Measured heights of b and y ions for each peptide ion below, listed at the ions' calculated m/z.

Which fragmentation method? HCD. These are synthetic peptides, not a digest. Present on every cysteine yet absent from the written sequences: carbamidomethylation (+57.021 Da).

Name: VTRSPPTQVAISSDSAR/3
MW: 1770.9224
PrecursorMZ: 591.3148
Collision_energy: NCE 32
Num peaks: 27
175.119 11 y(1)
201.123 7 b(2)
246.156 2 y(2)
271.158 12 b(5)^2+
319.685 8 b(6)^2+
333.188 24 y(3)
357.224 4 b(3)
368.185 3 y(7)^2+
434.238 39 b(8)^2+
444.257 5 b(4)
448.215 8 y(4)
453.238 1 y(9)^2+
483.772 30 b(9)^2+
519.291 11 b(10)^2+
535.247 31 y(5)
541.309 1 b(5)
575.833 1 b(11)^2+
622.279 100 y(6)
735.363 74 y(7)
739.410 15 b(7)
786.410 1 y(15)^2+
806.400 78 y(8)
867.468 55 b(8)
905.469 23 y(9)
966.537 8 b(9)
1033.527 2 y(10)
1037.574 17 b(10)

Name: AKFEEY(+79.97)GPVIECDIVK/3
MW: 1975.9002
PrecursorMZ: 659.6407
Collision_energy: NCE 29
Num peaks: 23
147.113 13 y(1)
200.139 5 b(2)
246.181 10 y(2)
359.265 5 y(3)
424.665 7 b(6)^2+
438.728 18 y(7)^2+
453.176 11 b(7)^2+
474.292 5 y(4)
476.250 5 b(4)
501.702 12 b(8)^2+
536.789 9 y(9)^2+
551.236 2 b(9)^2+
605.293 5 b(5)
634.323 34 y(5)
763.365 80 y(6)
848.323 6 b(6)
876.450 100 y(7)
905.344 94 b(7)
975.518 18 y(8)
1002.397 2 b(8)
1072.571 2 y(9)
1101.465 50 b(9)
1214.549 6 b(10)

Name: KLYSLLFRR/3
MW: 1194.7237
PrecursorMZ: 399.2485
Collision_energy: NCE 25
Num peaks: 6
175.119 5 y(1)
242.186 1 b(2)
396.248 8 y(6)^2+
477.780 82 y(7)^2+
478.288 40 y(3)
534.322 100 y(8)^2+

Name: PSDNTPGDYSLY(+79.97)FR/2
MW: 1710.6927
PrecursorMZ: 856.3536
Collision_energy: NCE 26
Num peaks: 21
175.119 3 y(1)
185.092 4 b(2)
300.119 9 b(3)
322.187 5 y(2)
414.162 12 b(4)
515.210 28 b(5)
565.217 7 y(3)
599.252 8 y(9)^2+
649.776 4 y(10)^2+
678.301 4 y(4)
765.333 11 y(5)
784.311 8 b(8)
928.396 17 y(6)
947.374 3 b(9)
1043.423 4 y(7)
1100.445 9 y(8)
1197.498 100 y(9)
1298.545 6 y(10)
1412.588 4 y(11)
1527.615 4 y(12)
1614.647 2 y(13)

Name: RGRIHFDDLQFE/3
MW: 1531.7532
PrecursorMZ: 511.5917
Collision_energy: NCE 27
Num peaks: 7
148.060 18 y(1)
295.129 27 y(2)
441.738 7 b(7)^2+
499.252 33 b(8)^2+
555.794 26 b(9)^2+
619.823 100 b(10)^2+
693.357 14 b(11)^2+

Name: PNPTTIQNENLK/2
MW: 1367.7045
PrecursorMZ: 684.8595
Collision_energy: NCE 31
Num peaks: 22
147.113 8 y(1)
212.103 100 b(2)
260.197 5 y(2)
309.156 1 b(3)
374.240 6 y(3)
410.203 3 b(4)
503.282 4 y(4)
511.251 2 b(5)
530.785 2 y(9)^2+
579.312 71 y(10)^2+
617.325 15 y(5)
624.335 2 b(6)
636.333 9 y(11)^2+
745.384 27 y(6)
752.394 1 b(7)
858.468 20 y(7)
959.516 28 y(8)
995.479 1 b(9)
1060.563 15 y(9)
1109.522 1 b(10)
1157.616 90 y(10)
1271.659 5 y(11)

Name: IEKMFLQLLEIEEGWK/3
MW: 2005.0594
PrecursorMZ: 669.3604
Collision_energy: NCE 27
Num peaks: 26
147.113 10 y(1)
243.134 23 b(2)
333.192 5 y(2)
371.229 4 b(3)
381.195 3 y(6)^2+
381.715 2 b(6)^2+
390.214 13 y(3)
445.716 2 y(7)^2+
445.744 25 b(7)^2+
502.286 26 b(8)^2+
519.256 18 y(4)
558.828 3 b(9)^2+
622.830 1 y(10)^2+
623.349 8 b(10)^2+
648.299 34 y(5)
649.338 5 b(5)
744.413 3 b(12)^2+
761.383 70 y(6)
762.422 6 b(6)
882.474 15 y(14)^2+
890.425 100 y(7)
946.995 11 y(15)^2+
1003.509 52 y(8)
1116.594 27 y(9)
1244.652 2 y(10)
1245.691 10 b(10)

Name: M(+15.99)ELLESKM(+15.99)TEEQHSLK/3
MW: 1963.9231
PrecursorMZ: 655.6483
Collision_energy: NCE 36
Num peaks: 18
147.113 41 y(1)
260.197 23 y(2)
277.085 100 b(2)
347.229 53 y(3)
390.169 94 b(3)
484.288 46 y(4)
503.253 6 b(4)
559.761 6 y(9)^2+
612.346 22 y(5)
623.808 15 y(10)^2+
667.324 34 y(11)^2+
731.846 27 y(12)^2+
741.389 43 y(6)
788.388 43 y(13)^2+
844.930 16 y(14)^2+
870.432 34 y(7)
971.479 77 y(8)
1118.515 37 y(9)

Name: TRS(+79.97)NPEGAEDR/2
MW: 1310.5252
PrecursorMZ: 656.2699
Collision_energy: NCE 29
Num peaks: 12
175.119 68 y(1)
258.156 27 b(2)
290.146 57 y(2)
425.154 22 b(3)
539.197 12 b(4)
547.247 43 y(5)
605.746 15 y(10)^2+
765.293 16 b(6)
773.342 100 y(7)
887.385 54 y(8)
1022.394 29 b(9)
1137.421 33 b(10)

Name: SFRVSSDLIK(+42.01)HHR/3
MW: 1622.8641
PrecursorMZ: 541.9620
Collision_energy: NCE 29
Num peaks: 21
175.119 37 y(1)
225.122 19 y(3)^2+
310.175 28 y(4)^2+
312.178 43 y(2)
366.717 17 y(5)^2+
390.188 11 b(7)^2+
423.259 58 y(6)^2+
446.730 8 b(8)^2+
449.237 67 y(3)
480.772 4 y(7)^2+
567.804 4 y(9)^2+
617.339 11 y(10)^2+
619.342 84 y(4)
656.854 13 b(11)^2+
664.341 3 b(6)
725.383 16 b(12)^2+
732.426 22 y(5)
779.368 100 b(7)
892.452 63 b(8)
1005.536 26 b(9)
1175.642 22 b(10)

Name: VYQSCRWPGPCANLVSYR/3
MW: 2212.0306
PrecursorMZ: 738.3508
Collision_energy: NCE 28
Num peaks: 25
175.119 4 y(1)
263.139 21 b(2)
391.198 9 b(3)
425.214 8 y(3)
490.724 3 b(7)^2+
524.283 14 y(4)
540.269 22 y(9)^2+
617.306 32 y(11)^2+
637.367 6 y(5)
710.346 7 y(12)^2+
751.410 12 y(6)
788.396 13 y(13)^2+
794.361 7 b(6)
822.447 11 y(7)
845.385 3 b(14)^2+
868.411 22 y(14)^2+
911.927 100 y(15)^2+
975.957 96 y(16)^2+
980.441 15 b(7)
982.477 7 y(8)
1057.488 18 y(17)^2+
1079.530 11 y(9)
1134.515 11 b(9)
1136.552 10 y(10)
1233.604 9 y(11)